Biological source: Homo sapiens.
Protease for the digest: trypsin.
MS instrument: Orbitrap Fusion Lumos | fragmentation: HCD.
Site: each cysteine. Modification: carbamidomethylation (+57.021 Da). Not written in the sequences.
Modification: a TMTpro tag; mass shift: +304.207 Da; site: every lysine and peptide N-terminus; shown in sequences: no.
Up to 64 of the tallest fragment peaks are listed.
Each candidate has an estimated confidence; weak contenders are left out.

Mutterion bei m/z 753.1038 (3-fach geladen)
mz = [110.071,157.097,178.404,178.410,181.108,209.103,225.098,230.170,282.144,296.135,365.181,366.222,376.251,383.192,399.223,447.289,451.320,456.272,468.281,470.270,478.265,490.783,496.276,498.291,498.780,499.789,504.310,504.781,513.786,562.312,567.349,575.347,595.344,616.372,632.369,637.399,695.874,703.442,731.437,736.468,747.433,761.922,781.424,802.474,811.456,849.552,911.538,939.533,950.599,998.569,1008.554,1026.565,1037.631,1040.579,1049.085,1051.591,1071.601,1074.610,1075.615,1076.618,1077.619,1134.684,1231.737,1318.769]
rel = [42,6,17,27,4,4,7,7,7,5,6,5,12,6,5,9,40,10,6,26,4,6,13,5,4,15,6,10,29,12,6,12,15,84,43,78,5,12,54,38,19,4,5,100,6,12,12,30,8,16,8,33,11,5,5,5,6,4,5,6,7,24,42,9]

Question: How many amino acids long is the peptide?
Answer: It contains 17 residues.

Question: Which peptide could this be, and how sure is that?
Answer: {"AAGAGVAHSPPSTLVWK": "high"}

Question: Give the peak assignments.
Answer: 451.320: y1; 637.399: y2; 736.468: y3; 849.552: y4; 950.599: y5; 1037.631: y6; 1134.684: y7; 1231.737: y8; 616.372: y8(2+); 1318.769: y9; 376.251: b1; 447.289: b2; 504.310: b3; 575.347: b4; 632.369: b5; 731.437: b6; 802.474: b7; 939.533: b8; 470.270: b8(2+); 1026.565: b9; 513.786: b9(2+); 562.312: b10(2+); 1008.554: b9-H2O; 504.781: b9-H2O(2+); 695.874: b13-H2O(2+); 703.442: a6; 911.538: a8; 998.569: a9; 747.433: precursor-NH3(3+); 157.097: int GV; 181.108: int AH-CO; 209.103: int AH; 225.098: int HS; 282.144: int SPP; 296.135: int AHS; 383.192: int PPST; 399.223: int PSTL; 496.276: int PPSTL; 498.291: int PSTLV; 595.344: int PPSTLV; 110.071: H immonium